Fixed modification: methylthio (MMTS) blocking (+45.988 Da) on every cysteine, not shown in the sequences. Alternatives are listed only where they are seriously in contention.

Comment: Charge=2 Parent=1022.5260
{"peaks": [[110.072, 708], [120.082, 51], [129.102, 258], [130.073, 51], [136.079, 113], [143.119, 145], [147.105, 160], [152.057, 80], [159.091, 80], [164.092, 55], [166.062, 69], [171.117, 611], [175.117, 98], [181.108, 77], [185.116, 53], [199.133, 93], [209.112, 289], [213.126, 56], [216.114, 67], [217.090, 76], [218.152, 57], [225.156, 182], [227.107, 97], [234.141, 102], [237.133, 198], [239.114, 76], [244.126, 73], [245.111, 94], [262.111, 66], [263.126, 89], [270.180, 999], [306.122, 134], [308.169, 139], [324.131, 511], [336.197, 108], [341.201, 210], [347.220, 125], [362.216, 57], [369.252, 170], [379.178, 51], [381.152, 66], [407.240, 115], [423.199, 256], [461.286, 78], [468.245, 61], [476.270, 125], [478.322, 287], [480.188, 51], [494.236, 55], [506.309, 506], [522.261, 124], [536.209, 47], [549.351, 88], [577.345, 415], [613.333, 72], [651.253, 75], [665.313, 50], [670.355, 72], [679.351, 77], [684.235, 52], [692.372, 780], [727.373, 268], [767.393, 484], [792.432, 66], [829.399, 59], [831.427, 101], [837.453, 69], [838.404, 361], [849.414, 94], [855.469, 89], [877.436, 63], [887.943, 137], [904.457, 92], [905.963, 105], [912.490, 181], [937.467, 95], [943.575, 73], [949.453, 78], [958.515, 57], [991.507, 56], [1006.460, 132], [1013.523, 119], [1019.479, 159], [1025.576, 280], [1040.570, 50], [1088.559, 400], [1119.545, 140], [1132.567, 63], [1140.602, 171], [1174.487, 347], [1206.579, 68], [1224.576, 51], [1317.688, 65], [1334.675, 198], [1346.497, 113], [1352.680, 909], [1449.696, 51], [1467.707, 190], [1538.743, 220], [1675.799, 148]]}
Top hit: AVVVHADPDDLGKGGHELSK [secure, 99%]
Elemental formula: C88H142N26O30
Mass error: -0.5 ppm
Matched intensity: 60%
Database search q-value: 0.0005
Stretches of unproven order: A1-V2, P8-D9, S19-K20
Fragment annotation:
110.072	immonium H
129.102	y1-18
143.119	a2
234.141	y2
237.133	internal-VH
270.180	b3
308.169	internal-VHA
324.131	internal-HAD
369.252	b4
381.152	internal-GGHE
407.240	internal-VVHA
423.199	internal-VHAD
476.270	y4
506.309	b5
549.351	a6
577.345	b6
613.333	y5
670.355	y6
679.351	b14-17(2+)
692.372	b7
727.373	y7
829.399	y16-18(2+)
837.453	y8-18
838.404	y16(2+)
849.414	b17(2+)
855.469	y8
887.943	y17(2+)
904.457	b9
905.963	b18(2+)
912.490	y9
937.467	y18(2+)
1013.523	parent-18(2+)
1019.479	b10
1025.576	y10
1132.567	b11
1140.602	y11
1317.688	b13
1334.675	y13-18
1352.680	y13
1449.696	y14-18
1467.707	y14
1538.743	y15
1675.799	y16

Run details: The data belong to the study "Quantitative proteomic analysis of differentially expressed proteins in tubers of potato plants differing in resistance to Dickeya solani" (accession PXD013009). The sample was sourced from Solanum tuberosum. The study compares tuber proteomes of potato cultivars and diploid Solanum hybrid clones that are highly resistant or susceptible to the soft-rot bacterium Dickeya solani. Tubers were wounded and inoculated with bacteria, mock-inoculated with water, or left intact, and sampled 8 hours later for label-free proteomics. Sample conditions: material: tuber tissue. Proteins were digested with trypsin. Instrument for these spectra: Q Exactive.